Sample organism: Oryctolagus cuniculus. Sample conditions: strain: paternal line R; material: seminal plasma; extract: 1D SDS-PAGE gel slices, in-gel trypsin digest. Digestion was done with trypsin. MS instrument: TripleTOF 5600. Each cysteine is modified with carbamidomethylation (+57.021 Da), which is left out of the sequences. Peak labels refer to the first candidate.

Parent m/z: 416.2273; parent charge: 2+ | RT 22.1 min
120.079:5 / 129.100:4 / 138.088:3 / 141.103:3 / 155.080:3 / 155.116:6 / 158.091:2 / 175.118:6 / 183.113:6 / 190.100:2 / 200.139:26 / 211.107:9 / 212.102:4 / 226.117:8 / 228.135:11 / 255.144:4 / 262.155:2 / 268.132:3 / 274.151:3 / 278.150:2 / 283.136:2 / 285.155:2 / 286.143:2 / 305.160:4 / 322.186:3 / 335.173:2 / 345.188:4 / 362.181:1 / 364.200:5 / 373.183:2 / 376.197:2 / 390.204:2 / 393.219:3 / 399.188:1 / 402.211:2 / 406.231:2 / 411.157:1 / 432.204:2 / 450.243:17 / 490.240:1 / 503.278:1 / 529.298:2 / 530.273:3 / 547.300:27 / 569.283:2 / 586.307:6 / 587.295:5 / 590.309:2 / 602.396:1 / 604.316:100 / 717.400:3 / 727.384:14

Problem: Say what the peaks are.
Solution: 175.118 y1+ +R; 322.186 y2+ +F; 393.219 y3+ +A; 450.243 y4+ +G; 547.300 y5+ +P; 274.151 y5++; 604.316 y6+ +G; 717.400 y7+ +L; 228.135 b2+ +NL; 285.155 b3+ +G; 158.091 y1-NH3+; 305.160 y2-NH3+; 376.197 y3-NH3+; 530.273 y5-NH3+; 587.295 y6-NH3+; 211.107 b2-NH3+; 268.132 b3-NH3+; 364.200 b4-H2O+; 200.139 a2+; 155.080 int. GP; 212.102 int. GPG; 226.117 int. PGA; 373.183 int. PGAF; 120.079 immonium F

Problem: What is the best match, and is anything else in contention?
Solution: NLGPGAFR (near certain, 99%)

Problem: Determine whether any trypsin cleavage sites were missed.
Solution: Zero.

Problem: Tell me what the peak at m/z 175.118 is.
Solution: m/z 175.118, ion y1+, the last residue (R), charge 1+.

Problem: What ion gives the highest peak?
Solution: Ion: y6+. m/z: 604.316. Corresponds to the last 6 residues (GPGAFR), charge 1+.